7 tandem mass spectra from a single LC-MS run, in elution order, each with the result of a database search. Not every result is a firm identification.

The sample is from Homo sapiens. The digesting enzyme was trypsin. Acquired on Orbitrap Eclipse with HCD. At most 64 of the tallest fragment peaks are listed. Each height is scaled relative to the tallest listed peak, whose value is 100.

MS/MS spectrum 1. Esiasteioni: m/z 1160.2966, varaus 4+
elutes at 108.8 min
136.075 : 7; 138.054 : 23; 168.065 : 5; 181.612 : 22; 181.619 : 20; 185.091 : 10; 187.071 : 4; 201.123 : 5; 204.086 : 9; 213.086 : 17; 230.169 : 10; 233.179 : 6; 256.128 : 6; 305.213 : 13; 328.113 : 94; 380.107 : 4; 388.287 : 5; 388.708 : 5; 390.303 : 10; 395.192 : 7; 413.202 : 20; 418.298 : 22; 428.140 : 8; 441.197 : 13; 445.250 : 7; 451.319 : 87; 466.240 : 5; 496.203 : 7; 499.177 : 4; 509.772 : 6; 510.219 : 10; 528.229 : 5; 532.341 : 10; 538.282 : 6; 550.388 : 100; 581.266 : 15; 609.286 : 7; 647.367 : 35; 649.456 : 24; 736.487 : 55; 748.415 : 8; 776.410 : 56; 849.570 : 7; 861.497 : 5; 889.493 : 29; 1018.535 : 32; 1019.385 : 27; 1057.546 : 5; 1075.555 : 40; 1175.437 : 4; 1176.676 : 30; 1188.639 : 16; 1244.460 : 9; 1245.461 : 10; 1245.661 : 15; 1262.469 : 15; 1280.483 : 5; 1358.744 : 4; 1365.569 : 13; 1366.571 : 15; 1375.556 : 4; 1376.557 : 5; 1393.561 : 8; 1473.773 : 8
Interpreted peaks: [(451.319, "y1 +K(tmtpro)"), (550.388, "y2 +V"), (649.456, "y3 +V"), (736.487, "y4 +S"), (849.570, "y5 +I"), (1176.676, "y8 +PDD"), (418.298, "b1 +(tmtpro)-I"), (532.341, "b2 +N"), (647.367, "b3 +D"), (776.410, "b4 +E"), (889.493, "b5 +L"), (1018.535, "b6 +E"), (1075.555, "b7 +G"), (1188.639, "b8 +L"), (1245.661, "b9 +G"), (1358.744, "b10 +L"), (1473.773, "b11 +D"), (1057.546, "b7-H2O"), (390.303, "a1"), (748.415, "a4"), (861.497, "a5"), (185.091, "internal-DP-CO"), (187.071, "internal-EG"), (201.123, "internal-SL"), (213.086, "internal-DP"), (328.113, "internal-PDD"), (413.202, "internal-SLPD"), (441.197, "internal-LPDD"), (466.240, "internal-DPPR"), (528.229, "internal-PDDIS"), (581.266, "internal-PPRDD"), (136.075, "Y immonium"), (305.213, "intact tag")]
Call: (tmtpro)-INDELEGLGLDAGS(ph)EGDPPRDDC(cam)YDSSSLPDDISVVK(tmtpro) [speculative, 20%]; else (tmtpro)-INDELEGLGLDAGSEGDPPRDDC(cam)YDS(ph)SSLPDDISVVK(tmtpro) [speculative, 20%]; else (tmtpro)-INDELEGLGLDAGSEGDPPRDDC(cam)YDSS(ph)SLPDDISVVK(tmtpro) [speculative, 20%]; else (tmtpro)-INDELEGLGLDAGSEGDPPRDDC(cam)YDSSS(ph)LPDDISVVK(tmtpro) [speculative, 20%]

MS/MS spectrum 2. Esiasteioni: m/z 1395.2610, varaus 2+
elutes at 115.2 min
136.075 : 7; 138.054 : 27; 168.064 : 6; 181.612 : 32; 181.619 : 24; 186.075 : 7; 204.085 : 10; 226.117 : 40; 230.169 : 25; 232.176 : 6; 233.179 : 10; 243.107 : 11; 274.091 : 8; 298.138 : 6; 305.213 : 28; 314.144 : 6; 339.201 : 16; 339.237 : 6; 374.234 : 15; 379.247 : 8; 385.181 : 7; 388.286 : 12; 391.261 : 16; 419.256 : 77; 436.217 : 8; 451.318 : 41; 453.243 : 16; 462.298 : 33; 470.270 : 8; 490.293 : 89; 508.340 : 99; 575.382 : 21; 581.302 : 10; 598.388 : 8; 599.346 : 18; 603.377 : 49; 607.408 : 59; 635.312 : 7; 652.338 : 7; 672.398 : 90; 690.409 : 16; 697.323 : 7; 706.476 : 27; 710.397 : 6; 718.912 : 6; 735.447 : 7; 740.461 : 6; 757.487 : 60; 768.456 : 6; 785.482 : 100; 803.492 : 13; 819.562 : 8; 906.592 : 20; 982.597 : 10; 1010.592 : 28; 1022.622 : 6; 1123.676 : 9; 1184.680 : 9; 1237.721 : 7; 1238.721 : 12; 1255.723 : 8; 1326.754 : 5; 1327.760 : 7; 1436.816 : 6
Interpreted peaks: [(451.318, "y1 +K(tmtpro)"), (508.340, "y2 +G"), (607.408, "y3 +V"), (706.476, "y4 +V"), (819.562, "y5 +L"), (906.592, "y6 +S"), (1184.680, "y8 +YD"), (1255.723, "y9 +A"), (1326.754, "y10 +A"), (419.256, "b1 +(tmtpro)-N"), (490.293, "b2 +A"), (603.377, "b3 +I"), (718.912, "y11-H2O++"), (672.398, "b4-H3PO4"), (785.482, "b5-H3PO4"), (1123.676, "b8-H3PO4"), (1237.721, "b9-H3PO4"), (1436.816, "b11-H3PO4"), (391.261, "a1"), (462.298, "a2"), (575.382, "a3"), (226.117, "internal-PQ"), (243.107, "internal-NQ"), (314.144, "internal-NQA"), (339.201, "internal-LPQ"), (385.181, "internal-NQAA"), (453.243, "internal-PQLN"), (581.302, "internal-PQLNQ"), (652.338, "internal-PQLNQA"), (136.075, "Y immonium"), (305.213, "intact tag"), (1327.760, "y10 13C")]
Call: (tmtpro)-NAIS(ph)LPQLNQAAYDSLVVGK(tmtpro) [firm, 99%]

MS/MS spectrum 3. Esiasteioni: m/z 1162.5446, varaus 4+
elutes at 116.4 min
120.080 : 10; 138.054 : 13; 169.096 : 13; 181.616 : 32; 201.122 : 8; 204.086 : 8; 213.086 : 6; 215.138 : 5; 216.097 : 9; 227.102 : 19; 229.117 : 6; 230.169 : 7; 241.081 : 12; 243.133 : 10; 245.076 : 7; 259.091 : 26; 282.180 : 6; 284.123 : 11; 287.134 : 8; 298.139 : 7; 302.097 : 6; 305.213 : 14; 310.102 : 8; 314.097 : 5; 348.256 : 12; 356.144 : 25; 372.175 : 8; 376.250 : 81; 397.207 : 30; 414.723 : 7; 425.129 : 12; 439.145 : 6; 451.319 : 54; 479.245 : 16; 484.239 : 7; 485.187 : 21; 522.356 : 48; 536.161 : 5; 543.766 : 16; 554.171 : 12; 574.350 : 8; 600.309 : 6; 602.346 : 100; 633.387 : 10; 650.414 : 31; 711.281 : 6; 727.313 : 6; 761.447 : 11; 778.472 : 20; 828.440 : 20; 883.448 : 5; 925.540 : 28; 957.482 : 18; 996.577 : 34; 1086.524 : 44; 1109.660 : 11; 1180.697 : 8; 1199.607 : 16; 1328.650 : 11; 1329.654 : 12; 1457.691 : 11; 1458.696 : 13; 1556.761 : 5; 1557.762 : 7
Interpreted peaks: [(451.319, "y1 +K(tmtpro)"), (522.356, "y2 +A"), (650.414, "y3 +Q"), (778.472, "y4 +Q"), (925.540, "y5 +F"), (996.577, "y6 +A"), (1109.660, "y7 +I"), (1180.697, "y8 +A"), (376.250, "b1 +(tmtpro)-A"), (602.346, "b3 +PE"), (828.440, "b5 +PE"), (957.482, "b6 +E"), (1086.524, "b7 +E"), (1199.607, "b8 +I"), (1328.650, "b9 +E"), (1457.691, "b10 +E"), (1556.761, "b11 +V"), (633.387, "y3-NH3"), (761.447, "y4-NH3"), (348.256, "a1"), (574.350, "a3"), (169.096, "internal-PA"), (201.122, "internal-SL"), (213.086, "internal-DP"), (215.138, "internal-EI-CO"), (216.097, "internal-SQ"), (227.102, "internal-PE"), (229.117, "internal-EV"), (241.081, "internal-EE-H2O"), (243.133, "internal-EI"), (245.076, "internal-ED"), (259.091, "internal-EE"), (282.180, "internal-PAL"), (284.123, "internal-DPA"), (287.134, "internal-SQA"), (302.097, "internal-DEG"), (356.144, "internal-EPE"), (372.175, "internal-EEI"), (397.207, "internal-DPAL"), (484.239, "internal-PALDS"), (485.187, "internal-EPEE"), (711.281, "internal-PEPEEE"), (727.313, "internal-PEEEIE"), (120.080, "F immonium"), (305.213, "intact tag"), (1329.654, "b9 13C"), (1458.696, "b10 13C"), (1557.762, "b11 13C")]
Call: (tmtpro)-APEPEEEIEEVEES(ph)EDEGEDPALDSLSQAIAFQQAK(tmtpro) [speculative, 30%]; else (tmtpro)-APEPEEEIEEVEESEDEGEDPALDS(ph)LSQAIAFQQAK(tmtpro) [speculative, 30%]; else (tmtpro)-APEPEEEIEEVEESEDEGEDPALDSLS(ph)QAIAFQQAK(tmtpro) [speculative, 25%]

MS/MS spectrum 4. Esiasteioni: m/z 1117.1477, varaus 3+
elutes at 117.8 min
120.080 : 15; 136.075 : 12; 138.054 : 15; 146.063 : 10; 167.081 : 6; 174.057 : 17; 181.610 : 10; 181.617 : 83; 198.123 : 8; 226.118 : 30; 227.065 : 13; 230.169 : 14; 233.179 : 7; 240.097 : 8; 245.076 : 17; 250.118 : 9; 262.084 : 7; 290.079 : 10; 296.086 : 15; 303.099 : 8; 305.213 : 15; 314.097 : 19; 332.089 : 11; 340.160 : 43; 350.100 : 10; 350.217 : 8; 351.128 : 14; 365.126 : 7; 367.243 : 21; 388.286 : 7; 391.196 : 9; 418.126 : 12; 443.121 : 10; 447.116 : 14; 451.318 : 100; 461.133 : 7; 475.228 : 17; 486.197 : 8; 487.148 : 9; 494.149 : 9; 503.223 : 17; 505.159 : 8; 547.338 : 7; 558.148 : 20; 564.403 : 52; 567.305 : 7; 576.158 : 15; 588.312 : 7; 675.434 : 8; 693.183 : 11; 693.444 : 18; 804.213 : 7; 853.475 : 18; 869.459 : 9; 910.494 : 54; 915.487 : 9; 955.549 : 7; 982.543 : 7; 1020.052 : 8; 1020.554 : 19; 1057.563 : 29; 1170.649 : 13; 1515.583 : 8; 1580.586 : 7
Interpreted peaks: [(451.318, "y1 +K(tmtpro)"), (564.403, "y2 +L"), (693.444, "y3 +E"), (853.475, "y4 +C(cam)"), (910.494, "y5 +G"), (1057.563, "y6 +F"), (1170.649, "y7 +L"), (1020.052, "y14++"), (174.057, "b1 +(ac)-M"), (303.099, "b2 +E"), (418.126, "b3 +D"), (505.159, "b4 +S"), (675.434, "y3-H2O"), (487.148, "b4-H2O"), (146.063, "a1"), (332.089, "internal-DSM(ox)-H2O"), (340.160, "internal-PQN"), (350.100, "internal-DSM(ox)"), (365.126, "internal-FGC(cam)"), (367.243, "internal-PLR"), (391.196, "internal-NYL"), (503.223, "internal-PQNY"), (120.080, "F immonium"), (136.075, "Y immonium"), (305.213, "intact tag"), (1020.554, "y14++ 13C")]
Call: (ac)-MEDSM(ox)DMDMS(ph)PLRPQNYLFGC(cam)ELK(tmtpro) [good, 90%]

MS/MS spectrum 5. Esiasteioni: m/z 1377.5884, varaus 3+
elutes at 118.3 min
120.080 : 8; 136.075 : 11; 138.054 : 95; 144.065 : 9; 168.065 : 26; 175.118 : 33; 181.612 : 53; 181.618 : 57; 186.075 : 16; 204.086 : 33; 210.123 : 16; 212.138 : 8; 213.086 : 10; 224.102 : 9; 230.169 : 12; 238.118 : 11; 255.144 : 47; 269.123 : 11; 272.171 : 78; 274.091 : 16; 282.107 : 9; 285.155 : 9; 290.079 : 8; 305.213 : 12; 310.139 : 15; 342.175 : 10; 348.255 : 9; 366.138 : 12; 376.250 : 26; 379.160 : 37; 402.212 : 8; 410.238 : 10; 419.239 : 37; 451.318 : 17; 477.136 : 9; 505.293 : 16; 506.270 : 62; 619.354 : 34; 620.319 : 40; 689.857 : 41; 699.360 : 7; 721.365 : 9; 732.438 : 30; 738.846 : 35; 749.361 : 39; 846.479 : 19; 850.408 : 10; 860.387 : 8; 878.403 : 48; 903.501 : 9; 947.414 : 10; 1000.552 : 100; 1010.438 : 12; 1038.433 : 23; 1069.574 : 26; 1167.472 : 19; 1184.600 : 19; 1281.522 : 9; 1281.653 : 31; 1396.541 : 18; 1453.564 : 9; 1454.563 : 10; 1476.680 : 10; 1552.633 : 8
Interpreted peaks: [(175.118, "y1 +R"), (272.171, "y2 +P"), (419.239, "y3 +F"), (210.123, "y3++"), (506.270, "y4 +S"), (619.354, "y5 +L"), (732.438, "y6 +L"), (846.479, "y7 +N"), (903.501, "y8 +G"), (1000.552, "y9 +P"), (1476.680, "y13"), (738.846, "y13++"), (376.250, "b1 +(tmtpro)-A"), (505.293, "b2 +E"), (620.319, "b3 +D"), (749.361, "b4 +E"), (878.403, "b5 +E"), (1038.433, "b6 +C(cam)"), (1167.472, "b7 +E"), (1281.522, "b8 +N"), (1396.541, "b9 +D"), (1453.564, "b10 +G"), (1552.633, "b11 +V"), (255.144, "y2-NH3"), (402.212, "y3-NH3"), (1069.574, "y10-H3PO4"), (1184.600, "y11-H3PO4"), (1281.653, "y12-H3PO4"), (689.857, "y13-H3PO4++"), (860.387, "b5-H2O"), (348.255, "a1"), (721.365, "a4"), (850.408, "a5"), (1010.438, "a6"), (213.086, "internal-PD"), (269.123, "internal-PGN"), (285.155, "internal-GNL"), (290.079, "internal-EC(cam)"), (310.139, "internal-PPD"), (342.175, "internal-GGNL"), (477.136, "internal-PPDS(ph)"), (120.080, "F immonium"), (136.075, "Y immonium"), (305.213, "intact tag"), (1454.563, "b10 13C")]
Call: (tmtpro)-AEDEEC(cam)ENDGVGGNLLC(cam)S(ph)YGTPPDS(ph)PGNLLSFPR [tentative, 50%]; else (tmtpro)-AEDEEC(cam)ENDGVGGNLLC(cam)SYGT(ph)PPDS(ph)PGNLLSFPR [tentative, 40%]; else (tmtpro)-AEDEEC(cam)ENDGVGGNLLC(cam)SY(ph)GTPPDS(ph)PGNLLSFPR [speculative, 10%]

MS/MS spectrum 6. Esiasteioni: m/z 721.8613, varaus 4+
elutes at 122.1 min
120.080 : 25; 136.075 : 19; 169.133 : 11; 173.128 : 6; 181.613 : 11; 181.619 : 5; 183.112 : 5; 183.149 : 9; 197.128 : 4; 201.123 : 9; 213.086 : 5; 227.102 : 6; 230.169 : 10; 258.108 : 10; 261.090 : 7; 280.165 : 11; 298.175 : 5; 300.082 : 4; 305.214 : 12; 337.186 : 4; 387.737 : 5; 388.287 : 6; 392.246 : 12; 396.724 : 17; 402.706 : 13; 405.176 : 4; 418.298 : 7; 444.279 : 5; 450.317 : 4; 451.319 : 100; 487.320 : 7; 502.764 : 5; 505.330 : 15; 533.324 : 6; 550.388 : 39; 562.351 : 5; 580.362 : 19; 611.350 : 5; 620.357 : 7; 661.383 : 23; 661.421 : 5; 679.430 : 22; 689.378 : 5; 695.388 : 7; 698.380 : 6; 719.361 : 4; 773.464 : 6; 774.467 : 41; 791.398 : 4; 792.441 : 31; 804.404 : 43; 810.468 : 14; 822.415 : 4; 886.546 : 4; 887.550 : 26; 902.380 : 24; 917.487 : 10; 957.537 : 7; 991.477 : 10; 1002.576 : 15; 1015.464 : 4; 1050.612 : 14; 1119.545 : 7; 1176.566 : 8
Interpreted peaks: [(451.319, "y1 +K(tmtpro)"), (550.388, "y2 +V"), (679.430, "y3 +E"), (810.468, "y4 +M"), (957.537, "y5 +F"), (392.246, "b1 +(tmtpro)-S"), (505.330, "b2 +L"), (620.357, "b3 +D"), (902.380, "b5 +S(ph)D"), (1015.464, "b6 +L"), (661.421, "y3-H2O"), (487.320, "b2-H2O"), (689.378, "b4-H3PO4"), (804.404, "b5-H3PO4"), (917.487, "b6-H3PO4"), (1119.545, "b8-H3PO4"), (1176.566, "b9-H3PO4"), (169.133, "internal-PV-CO"), (173.128, "internal-LS-CO"), (183.112, "internal-LS-H2O"), (197.128, "internal-PV"), (201.123, "internal-LS"), (258.108, "internal-QE"), (261.090, "internal-ME"), (280.165, "internal-PVT-H2O"), (298.175, "internal-PVT"), (405.176, "internal-QEF"), (120.080, "F immonium"), (305.214, "intact tag")]
Call: (tmtpro)-SLDS(ph)DLSDGPVTVQEFMEVK(tmtpro) [firm, 99%]

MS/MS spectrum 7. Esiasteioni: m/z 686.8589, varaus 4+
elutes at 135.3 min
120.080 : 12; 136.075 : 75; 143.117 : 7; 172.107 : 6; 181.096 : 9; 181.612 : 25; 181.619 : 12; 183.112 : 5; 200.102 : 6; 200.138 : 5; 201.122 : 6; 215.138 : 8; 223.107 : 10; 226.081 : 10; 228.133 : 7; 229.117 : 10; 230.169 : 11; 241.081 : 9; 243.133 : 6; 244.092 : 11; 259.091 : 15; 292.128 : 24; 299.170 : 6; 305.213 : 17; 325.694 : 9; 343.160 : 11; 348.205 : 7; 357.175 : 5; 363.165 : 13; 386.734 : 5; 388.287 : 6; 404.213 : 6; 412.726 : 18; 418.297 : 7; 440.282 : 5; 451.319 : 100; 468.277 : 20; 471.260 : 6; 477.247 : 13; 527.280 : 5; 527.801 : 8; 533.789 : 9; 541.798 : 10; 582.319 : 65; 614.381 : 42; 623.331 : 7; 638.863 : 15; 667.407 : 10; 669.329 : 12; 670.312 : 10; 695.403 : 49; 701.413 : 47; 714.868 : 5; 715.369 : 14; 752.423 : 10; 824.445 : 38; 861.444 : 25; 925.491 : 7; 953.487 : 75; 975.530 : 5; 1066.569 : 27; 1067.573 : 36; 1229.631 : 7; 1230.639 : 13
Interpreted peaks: [(451.319, "y1 +K(tmtpro)"), (614.381, "y2 +Y"), (701.413, "y3 +S"), (861.444, "y4 +C(cam)"), (468.277, "b1 +(tmtpro)-Y"), (582.319, "b2 +N"), (695.403, "b3 +L"), (824.445, "b4 +E"), (953.487, "b5 +E"), (1066.569, "b6 +L"), (1229.631, "b7 +Y"), (440.282, "a1"), (667.407, "a3"), (925.491, "a5"), (172.107, "internal-QA-CO"), (200.102, "internal-QA"), (200.138, "internal-NL-CO"), (201.122, "internal-VE-CO"), (215.138, "internal-LE-CO"), (226.081, "internal-EN-H2O"), (228.133, "internal-NL"), (229.117, "internal-VE"), (241.081, "internal-EE-H2O"), (243.133, "internal-LE"), (244.092, "internal-EN"), (259.091, "internal-EE"), (292.128, "internal-YQ"), (299.170, "internal-QAV"), (343.160, "internal-VEN"), (357.175, "internal-NLE"), (363.165, "internal-YQA"), (136.075, "Y immonium"), (305.213, "intact tag"), (1067.573, "b6 13C")]
Call: (tmtpro)-YNLEELYQAVENLC(cam)SYK(tmtpro) [firm, 99%]